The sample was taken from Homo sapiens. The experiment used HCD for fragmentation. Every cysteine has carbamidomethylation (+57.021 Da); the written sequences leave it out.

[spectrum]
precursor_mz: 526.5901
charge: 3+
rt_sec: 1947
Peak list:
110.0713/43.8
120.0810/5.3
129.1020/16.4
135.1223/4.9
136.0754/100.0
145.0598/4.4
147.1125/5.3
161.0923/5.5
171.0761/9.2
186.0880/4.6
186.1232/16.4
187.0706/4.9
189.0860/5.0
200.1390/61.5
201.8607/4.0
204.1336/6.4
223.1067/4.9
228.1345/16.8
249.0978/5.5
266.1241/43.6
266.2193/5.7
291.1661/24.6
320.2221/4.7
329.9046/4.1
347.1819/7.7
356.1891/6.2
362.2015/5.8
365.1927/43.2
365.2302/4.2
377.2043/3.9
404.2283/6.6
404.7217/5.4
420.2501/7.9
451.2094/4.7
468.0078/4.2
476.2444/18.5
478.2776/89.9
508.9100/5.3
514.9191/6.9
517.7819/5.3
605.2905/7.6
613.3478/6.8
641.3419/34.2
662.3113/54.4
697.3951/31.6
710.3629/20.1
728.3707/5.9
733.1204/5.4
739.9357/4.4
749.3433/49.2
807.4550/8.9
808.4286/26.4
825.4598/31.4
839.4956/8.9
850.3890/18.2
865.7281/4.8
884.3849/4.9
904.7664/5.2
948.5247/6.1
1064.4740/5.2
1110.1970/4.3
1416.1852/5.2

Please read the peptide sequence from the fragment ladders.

Precursor m/z 526.5901 at 3+ works out to 1576.748 Da neutral mass.

The y ions, taken from the C-terminus, build up from water plus a proton (19.018):
y1 147.1125: +128.0947 = K
y2 204.1336: +57.0211 = G
y3 291.1661: +87.0325 = S
y4 362.2015: +71.0354 = A
y5 476.2444: +114.0429 = N
y6 605.2905: +129.0461 = E
y7 662.3113: +57.0208 = G
y8 749.3433: +87.0320 = S
y9 850.3890: +101.0457 = T
From: last y ion; to: whole peptide (MH+); difference: 727.37 = a stretch of undetermined residues

b series, N-terminal residue first, counted from a proton (1.007):
b2 266.1241: +265.1168 = a gap that fits H + Q (order open)
b3 365.1927: +99.0686 = V
b4 478.2776: +113.0849 = L/I
b5 641.3419: +163.0643 = Y
b6 728.3707: +87.0288 = S

These singly charged ions give only part of the sequence: <gap 265.1168>VLYSTSGENASGK. I and L are not distinguished.

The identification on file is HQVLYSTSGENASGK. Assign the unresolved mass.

265.1168: HQ, 265.117 by calculation
Whole peptide: calculated 1576.748 Da, measured 1576.748.

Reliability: 99%
Interpreted peaks:
| m/z | ion |
|---|---|
| 110.0713 | immonium H |
| 129.1020 | y1-H2O |
| 136.0754 | immonium Y |
| 145.0598 | int. SG |
| 147.1125 | y1 |
| 161.0923 | int. ST-CO |
| 171.0761 | int. ST-H2O |
| 186.0880 | int. NA |
| 186.1232 | y2-H2O |
| 187.0706 | int. GE |
| 189.0860 | int. ST |
| 200.1390 | int. QV-CO |
| 204.1336 | y2 |
| 228.1345 | int. QV |
| 249.0978 | b2-NH3 |
| 266.1241 | b2 |
| 291.1661 | y3 |
| 347.1819 | b3-H2O |
| 362.2015 | y4 |
| 365.1927 | b3 |
| 476.2444 | y5 |
| 478.2776 | b4 |
| 605.2905 | y6 |
| 613.3478 | a5 |
| 641.3419 | b5 |
| 662.3113 | y7 |
| 710.3629 | b6-H2O |
| 728.3707 | b6 |
| 749.3433 | y8 |
| 850.3890 | y9 |